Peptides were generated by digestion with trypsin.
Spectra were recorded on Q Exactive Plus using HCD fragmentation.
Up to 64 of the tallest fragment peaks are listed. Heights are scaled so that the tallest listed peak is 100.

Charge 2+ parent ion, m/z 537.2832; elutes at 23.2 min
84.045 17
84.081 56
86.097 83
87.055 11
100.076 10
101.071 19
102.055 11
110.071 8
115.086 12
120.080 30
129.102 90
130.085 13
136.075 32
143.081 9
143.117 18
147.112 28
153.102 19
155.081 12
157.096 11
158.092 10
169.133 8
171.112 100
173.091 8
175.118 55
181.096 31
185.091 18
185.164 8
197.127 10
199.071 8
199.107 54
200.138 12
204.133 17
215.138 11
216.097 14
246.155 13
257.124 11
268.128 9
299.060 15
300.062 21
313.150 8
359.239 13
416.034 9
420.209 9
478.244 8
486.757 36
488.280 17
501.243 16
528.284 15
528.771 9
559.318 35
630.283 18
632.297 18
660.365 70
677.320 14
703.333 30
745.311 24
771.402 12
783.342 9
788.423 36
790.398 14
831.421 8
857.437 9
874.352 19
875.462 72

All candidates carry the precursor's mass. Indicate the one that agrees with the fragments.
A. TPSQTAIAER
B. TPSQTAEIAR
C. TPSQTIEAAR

Candidate B, TPSQTAEIAR. Compare the matched b and y ions: 8 for A, 10 for B and 8 for C.

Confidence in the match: secure, 99%
Fragment matches:
m/z 84.045: imm E-H2O
m/z 86.097: imm L/I
m/z 101.071: imm Q
m/z 102.055: imm E
m/z 155.081: TA-H2O internal
m/z 157.096: PS-CO internal
m/z 158.092: y1-NH3
m/z 171.112: a2
m/z 173.091: TA internal
m/z 175.118: y1
m/z 181.096: b2-H2O
m/z 185.091: PS internal
m/z 199.107: b2
m/z 216.097: SQ internal
m/z 246.155: y2
m/z 268.128: b3-H2O
m/z 313.150: PSQ internal
m/z 359.239: y3
m/z 478.244: y9-NH3 2+
m/z 486.757: y9 2+
m/z 488.280: y4
m/z 528.771: precursor-NH3 2+
m/z 559.318: y5
m/z 660.365: y6
m/z 771.402: y7-NH3
m/z 788.423: y7
m/z 857.437: y8-H2O
m/z 875.462: y8